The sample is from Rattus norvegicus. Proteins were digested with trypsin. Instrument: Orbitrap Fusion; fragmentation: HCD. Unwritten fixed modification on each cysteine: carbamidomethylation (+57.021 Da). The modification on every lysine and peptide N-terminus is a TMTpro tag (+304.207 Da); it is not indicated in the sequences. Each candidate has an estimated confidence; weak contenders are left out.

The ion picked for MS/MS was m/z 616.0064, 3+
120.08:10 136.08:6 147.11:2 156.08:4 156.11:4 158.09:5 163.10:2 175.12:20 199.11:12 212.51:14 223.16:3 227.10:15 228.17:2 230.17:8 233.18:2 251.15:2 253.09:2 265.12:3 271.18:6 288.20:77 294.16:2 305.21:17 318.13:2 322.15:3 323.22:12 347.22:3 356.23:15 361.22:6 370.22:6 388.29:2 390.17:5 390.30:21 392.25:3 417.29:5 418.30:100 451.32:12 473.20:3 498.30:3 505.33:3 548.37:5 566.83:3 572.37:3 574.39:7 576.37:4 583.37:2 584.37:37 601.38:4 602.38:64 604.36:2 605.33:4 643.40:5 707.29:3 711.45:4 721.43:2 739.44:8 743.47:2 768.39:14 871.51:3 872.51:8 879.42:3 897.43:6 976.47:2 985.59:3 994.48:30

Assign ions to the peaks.
175.12 -> y1 +R, 288.20 -> y2 +L, 605.33 -> y5 +TTD, 768.39 -> y6 +Y, 897.43 -> y7 +E, 994.48 -> y8 +P, 418.30 -> b1 +I, 602.38 -> b3 +PS, 739.44 -> b4 +H, 370.22 -> b4²⁺, 158.09 -> y1-NH3, 271.18 -> y2-NH3, 879.42 -> y7-H2O, 976.47 -> y8-H2O, 584.37 -> b3-H2O, 721.43 -> b4-H2O, 361.22 -> b4-H2O²⁺, 390.30 -> a1, 574.39 -> a3, 711.45 -> a4, 199.11 -> int(PE-CO), 223.16 -> int(HL-CO), 227.10 -> int(PE), 251.15 -> int(HL), 265.12 -> int(YT), 318.13 -> int(TTD), 322.15 -> int(PSH), 390.17 -> int(PEY), 707.29 -> int(PEYTTD), 136.08 -> imm Y, 305.21 -> intact tag

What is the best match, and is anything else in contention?
IPSHLPEYTTDLR (prob. 99%)

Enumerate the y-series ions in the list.
y1, y2, y5, y6, y7 and y8.

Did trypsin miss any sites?
Missed cleavages: none.